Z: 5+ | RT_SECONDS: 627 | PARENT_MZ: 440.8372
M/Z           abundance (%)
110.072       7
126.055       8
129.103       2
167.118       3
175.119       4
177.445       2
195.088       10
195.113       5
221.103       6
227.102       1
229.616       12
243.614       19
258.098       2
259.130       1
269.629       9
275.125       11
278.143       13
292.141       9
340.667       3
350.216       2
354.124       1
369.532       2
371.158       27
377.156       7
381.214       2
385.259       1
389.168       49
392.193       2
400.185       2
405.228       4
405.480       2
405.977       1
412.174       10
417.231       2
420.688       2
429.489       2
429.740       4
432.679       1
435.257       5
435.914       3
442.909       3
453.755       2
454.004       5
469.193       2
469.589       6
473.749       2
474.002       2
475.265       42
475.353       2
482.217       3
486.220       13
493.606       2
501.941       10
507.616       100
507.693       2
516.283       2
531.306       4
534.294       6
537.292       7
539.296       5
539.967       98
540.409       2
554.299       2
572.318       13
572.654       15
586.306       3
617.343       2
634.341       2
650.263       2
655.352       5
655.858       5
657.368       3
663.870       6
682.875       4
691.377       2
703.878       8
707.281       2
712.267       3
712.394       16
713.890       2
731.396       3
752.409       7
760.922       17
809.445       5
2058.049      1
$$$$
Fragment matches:
ion	m/z
y12^3+	507.616
y13^3+	539.967
b3	389.168
y11^3+	475.265
b3-H2O	371.158
b4^2+	243.614
y12^2+	760.922
y11^2+	712.394
y14^3+ iso1	572.654
b4	486.220
y14^3+	572.318
b2	275.125
b3^2+	195.088
b5^2+	292.141
y11-NH3^2+	703.878
imm. H	110.072
y12-NH3^2+	752.409
y8^2+	537.292
y10^2+	663.870
y10-NH3^2+ iso1	655.858
y10-NH3^2+	655.352
y13^2+	809.445
int PP	195.113
y1	175.119
int PP-CO	167.118
y4	586.306
b6^2+	340.667
b4-NH3	469.193
Candidate sequences:
1. HHNPPPPPPRPPHRPQWR [secure, 99%]
Chemical formula: C101H146N36O21 | Theoretical neutral mass: 2199.1463 Da | Precursor error: +1.5 ppm | Matched intensity: 72% | Bond coverage: 10 of 17 | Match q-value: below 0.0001

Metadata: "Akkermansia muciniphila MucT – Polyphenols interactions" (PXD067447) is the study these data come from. Organism: Akkermansia muciniphila ATCC BAA-835. Conditions of this sample: strain: MucT (ATCC BAA-835); material: cells; medium: basal medium; treatment: vehicle control; time: 21 h. The protease here was trypsin. Spectra were acquired by HCD fragmentation; the instrument was Orbitrap Exploris 480.